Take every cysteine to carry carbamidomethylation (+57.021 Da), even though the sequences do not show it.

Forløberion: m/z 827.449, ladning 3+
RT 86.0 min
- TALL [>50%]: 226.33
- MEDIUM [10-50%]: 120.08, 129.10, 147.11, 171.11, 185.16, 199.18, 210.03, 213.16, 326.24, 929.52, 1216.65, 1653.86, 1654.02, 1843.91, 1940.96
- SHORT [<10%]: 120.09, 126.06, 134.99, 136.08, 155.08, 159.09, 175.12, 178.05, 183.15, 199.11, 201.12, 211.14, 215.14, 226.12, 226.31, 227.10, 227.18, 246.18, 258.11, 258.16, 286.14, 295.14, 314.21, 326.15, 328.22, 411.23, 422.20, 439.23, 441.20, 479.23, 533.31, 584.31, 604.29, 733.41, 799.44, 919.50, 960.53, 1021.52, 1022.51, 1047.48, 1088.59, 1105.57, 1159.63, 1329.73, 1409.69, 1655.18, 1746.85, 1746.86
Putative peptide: VILITPPPLCEAAWEKECILK (99%)
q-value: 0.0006; Protein match: Isoamyl acetate-hydrolyzing esterase 1 homolog (Iah1, Q711G3); Location: 128-148; Protein's organism: Rattus norvegicus; Observed mass: 2479.325 Da; Residues whose order the peaks leave open: V1-I2, P8-A13, E15-E17, C18-L20
Fragment annotation: 129.10 -> y1-H2O | 147.11 -> y1 | 159.09 -> imm. W | 185.16 -> a2 | 213.16 -> b2 | 326.24 -> b3 | 328.22 -> int(LIT) | 533.31 -> y4 | 919.50 -> y7 | 1021.52 -> y17 2+ | 1105.57 -> y8 | 1746.85 -> y14 | 1843.91 -> y15 | 1940.96 -> y16

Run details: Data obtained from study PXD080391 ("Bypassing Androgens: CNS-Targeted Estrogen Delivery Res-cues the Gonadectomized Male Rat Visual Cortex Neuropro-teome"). Taxon: Rattus norvegicus. Conditions of this sample: strain: Brown Norway; material: visual cortex. Digestion was done with trypsin. Analysis was carried out on Orbitrap Exploris 480.